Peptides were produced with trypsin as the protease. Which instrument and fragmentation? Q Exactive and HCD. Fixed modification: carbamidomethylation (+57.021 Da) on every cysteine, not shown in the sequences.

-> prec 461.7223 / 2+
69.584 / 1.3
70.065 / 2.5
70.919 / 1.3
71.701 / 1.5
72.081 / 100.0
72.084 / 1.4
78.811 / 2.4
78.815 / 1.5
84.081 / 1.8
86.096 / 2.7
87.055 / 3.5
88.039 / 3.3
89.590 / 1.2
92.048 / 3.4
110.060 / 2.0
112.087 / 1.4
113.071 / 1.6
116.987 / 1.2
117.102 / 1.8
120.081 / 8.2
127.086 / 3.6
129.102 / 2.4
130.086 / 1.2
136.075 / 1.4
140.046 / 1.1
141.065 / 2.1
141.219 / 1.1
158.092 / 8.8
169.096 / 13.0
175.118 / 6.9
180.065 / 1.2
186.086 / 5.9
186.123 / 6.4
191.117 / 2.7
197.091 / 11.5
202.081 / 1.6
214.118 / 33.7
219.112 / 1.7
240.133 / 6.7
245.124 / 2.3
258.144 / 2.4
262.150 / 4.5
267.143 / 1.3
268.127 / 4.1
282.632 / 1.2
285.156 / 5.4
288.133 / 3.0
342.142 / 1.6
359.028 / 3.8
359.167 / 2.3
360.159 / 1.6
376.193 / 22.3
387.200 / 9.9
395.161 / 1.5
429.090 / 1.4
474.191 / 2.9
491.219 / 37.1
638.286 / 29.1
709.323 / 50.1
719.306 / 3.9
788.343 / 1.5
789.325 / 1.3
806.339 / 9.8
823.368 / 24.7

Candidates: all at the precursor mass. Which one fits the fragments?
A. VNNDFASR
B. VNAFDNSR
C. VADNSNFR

Option B, VNAFDNSR. Totals of matched b and y ions: 5 for A, 9 for B and 2 for C.

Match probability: 0.99
Fragment assignments: 175.118 = y1 | 262.150 = y2 | 376.193 = y3 | 491.219 = y4 | 638.286 = y5 | 709.323 = y6 | 823.368 = y7 | 214.118 = b2 | 285.156 = b3 | 158.092 = y1-NH3 | 245.124 = y2-NH3 | 359.167 = y3-NH3 | 474.191 = y4-NH3 | 806.339 = y7-NH3 | 197.091 = b2-NH3 | 267.143 = b3-H2O | 268.127 = b3-NH3 | 186.123 = a2 | 186.086 = internal NA | 191.117 = internal AF-CO | 202.081 = internal NS | 219.112 = internal AF | 72.081 = immonium V | 87.055 = immonium N | 88.039 = immonium D | 112.087 = immonium R-NH3 | 120.081 = immonium F